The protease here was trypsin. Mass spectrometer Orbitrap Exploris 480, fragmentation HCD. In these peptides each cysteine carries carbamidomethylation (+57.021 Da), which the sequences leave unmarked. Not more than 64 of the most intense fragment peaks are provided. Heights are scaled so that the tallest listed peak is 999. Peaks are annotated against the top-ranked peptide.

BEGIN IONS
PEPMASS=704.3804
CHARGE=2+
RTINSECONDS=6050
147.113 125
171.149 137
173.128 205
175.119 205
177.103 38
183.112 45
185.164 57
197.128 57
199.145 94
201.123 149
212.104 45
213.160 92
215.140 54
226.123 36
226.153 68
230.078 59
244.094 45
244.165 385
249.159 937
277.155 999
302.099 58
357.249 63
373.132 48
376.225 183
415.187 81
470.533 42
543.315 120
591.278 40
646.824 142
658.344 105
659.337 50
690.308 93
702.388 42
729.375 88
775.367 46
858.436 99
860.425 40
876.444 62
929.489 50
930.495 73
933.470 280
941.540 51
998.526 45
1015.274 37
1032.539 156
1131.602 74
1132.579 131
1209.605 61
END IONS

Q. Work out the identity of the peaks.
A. y1 147.113, y2 244.165, y3 357.249, y5 543.315, y6 658.344, y7 729.375, y8 876.444, y9 933.470, y10 1032.539, y11 1131.602, b2 277.155, b3 376.225, y2-H2O 226.153, y8-H2O 858.436, a2 249.159, int VV-CO 171.149, int LV-CO 185.164, int VV 199.145, int LV 213.160, int AN(deam)G 244.094, int N(deam)GE 302.099

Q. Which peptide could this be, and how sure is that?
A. YLVVGFAN(deam)GEIPK (near certain, 99%)

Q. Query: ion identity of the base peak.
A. m/z 277.155 is assigned as b2, that is, the first 2 residues (YL), charge 1+.

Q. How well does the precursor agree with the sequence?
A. Error in ppm: +1.2 (calculated m/z 704.3796).